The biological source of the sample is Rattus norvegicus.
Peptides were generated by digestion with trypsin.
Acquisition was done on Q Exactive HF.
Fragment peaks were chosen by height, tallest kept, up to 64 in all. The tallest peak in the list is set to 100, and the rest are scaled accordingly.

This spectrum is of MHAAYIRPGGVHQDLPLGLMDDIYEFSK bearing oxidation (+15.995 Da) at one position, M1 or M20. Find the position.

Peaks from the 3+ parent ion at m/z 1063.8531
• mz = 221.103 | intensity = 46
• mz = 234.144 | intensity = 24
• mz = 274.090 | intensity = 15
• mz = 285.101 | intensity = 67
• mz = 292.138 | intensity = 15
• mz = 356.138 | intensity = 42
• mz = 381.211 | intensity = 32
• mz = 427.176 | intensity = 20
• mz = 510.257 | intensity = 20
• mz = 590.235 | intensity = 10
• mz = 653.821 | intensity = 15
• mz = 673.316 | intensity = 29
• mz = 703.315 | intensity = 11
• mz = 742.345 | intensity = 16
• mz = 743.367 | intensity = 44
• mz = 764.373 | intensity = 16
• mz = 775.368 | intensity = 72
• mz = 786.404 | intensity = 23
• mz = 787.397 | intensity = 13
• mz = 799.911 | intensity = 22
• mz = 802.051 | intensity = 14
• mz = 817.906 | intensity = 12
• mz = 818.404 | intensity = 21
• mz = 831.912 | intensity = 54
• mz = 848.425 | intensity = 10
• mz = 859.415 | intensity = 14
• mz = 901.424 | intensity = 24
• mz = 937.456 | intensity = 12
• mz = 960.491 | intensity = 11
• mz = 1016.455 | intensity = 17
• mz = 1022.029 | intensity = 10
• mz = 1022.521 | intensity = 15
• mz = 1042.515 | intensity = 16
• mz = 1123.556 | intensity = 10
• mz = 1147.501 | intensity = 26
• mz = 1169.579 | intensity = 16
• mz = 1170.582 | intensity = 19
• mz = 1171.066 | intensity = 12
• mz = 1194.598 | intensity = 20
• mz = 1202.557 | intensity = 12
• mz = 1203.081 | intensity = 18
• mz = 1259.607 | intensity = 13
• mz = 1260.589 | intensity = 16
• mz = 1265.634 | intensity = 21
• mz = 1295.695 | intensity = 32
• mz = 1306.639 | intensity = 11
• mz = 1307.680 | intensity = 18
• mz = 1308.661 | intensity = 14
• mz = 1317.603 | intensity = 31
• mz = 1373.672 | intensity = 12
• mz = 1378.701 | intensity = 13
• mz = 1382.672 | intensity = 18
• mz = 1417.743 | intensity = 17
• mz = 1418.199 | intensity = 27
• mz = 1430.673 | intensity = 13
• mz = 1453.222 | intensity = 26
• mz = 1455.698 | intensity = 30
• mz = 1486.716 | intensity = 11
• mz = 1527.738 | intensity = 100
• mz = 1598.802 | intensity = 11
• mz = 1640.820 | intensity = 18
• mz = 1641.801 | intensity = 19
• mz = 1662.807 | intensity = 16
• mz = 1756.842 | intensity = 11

Localization to M1 is in line with b2 at 285.101, b14(2+) at 775.368 and y13 at 1527.738; localization to M20 is not. The residue carrying it is M1: M(ox)HAAYIRPGGVHQDLPLGLMDDIYEFSK.

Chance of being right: 0.99
Annotation:
  234.144 y2
  381.211 y3
  510.257 y4
  673.316 y5
  786.404 y6
  901.424 y7
  1016.455 y8
  1147.501 y9
  1260.589 y10
  1317.603 y11
  1430.673 y12
  1527.738 y13
  764.373 y13(2+)
  1640.820 y14
  1453.222 y26(2+)
  285.101 b2
  356.138 b3
  427.176 b4
  590.235 b5
  703.315 b6
  859.415 b7
  1169.579 b11
  1306.639 b12
  653.821 b12(2+)
  775.368 b14(2+)
  1662.807 b15
  831.912 b15(2+)
  1022.029 b19(2+)
  1202.557 b22(2+)
  1373.672 y24-NH3(2+)
  221.103 b2-CH4SO
  292.138 b3-CH4SO
  1042.515 parent-CH4SO(3+)
  1170.582 b11+i